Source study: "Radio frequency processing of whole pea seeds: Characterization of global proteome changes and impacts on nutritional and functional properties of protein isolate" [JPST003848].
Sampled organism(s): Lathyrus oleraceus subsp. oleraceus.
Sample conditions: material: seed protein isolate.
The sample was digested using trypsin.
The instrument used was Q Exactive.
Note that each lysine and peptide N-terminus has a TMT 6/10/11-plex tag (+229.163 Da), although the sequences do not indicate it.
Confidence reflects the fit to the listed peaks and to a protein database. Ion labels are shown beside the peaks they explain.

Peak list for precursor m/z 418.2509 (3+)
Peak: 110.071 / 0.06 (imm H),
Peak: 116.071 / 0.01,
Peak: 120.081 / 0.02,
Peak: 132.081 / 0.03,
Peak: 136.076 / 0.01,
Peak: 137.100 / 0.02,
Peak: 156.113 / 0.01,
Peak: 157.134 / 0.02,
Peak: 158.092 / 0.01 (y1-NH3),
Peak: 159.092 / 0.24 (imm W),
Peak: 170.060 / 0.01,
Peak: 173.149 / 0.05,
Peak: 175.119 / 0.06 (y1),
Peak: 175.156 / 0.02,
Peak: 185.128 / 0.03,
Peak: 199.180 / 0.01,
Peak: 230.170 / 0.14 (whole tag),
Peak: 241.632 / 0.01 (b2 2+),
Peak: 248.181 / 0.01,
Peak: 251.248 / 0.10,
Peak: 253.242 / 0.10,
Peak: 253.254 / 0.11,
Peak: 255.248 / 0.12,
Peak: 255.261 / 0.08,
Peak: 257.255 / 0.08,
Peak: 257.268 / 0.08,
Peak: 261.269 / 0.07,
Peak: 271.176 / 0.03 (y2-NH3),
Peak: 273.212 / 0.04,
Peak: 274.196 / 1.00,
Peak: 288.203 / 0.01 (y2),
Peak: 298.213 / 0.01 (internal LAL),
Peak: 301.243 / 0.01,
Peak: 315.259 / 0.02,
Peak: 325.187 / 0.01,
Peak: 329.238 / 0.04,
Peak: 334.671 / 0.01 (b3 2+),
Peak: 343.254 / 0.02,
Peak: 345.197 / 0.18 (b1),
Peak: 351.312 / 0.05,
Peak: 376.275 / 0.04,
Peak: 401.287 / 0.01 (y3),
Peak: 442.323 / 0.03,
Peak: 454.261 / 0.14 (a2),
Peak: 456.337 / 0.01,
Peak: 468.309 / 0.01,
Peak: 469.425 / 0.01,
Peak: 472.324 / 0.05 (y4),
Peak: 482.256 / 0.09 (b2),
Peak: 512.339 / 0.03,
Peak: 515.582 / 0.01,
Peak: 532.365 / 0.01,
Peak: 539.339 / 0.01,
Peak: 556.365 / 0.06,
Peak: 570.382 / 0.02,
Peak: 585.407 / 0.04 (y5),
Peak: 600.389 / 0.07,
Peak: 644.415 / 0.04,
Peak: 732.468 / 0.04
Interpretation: DHWLALIR
Confidence: almost certain
Matched intensity: 30%; Cleavages seen: 7 of 7; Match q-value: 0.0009; Protein's organism: Pisum sativum; Measured neutral mass: 1251.731 Da; Order not fixed by the main ion series: none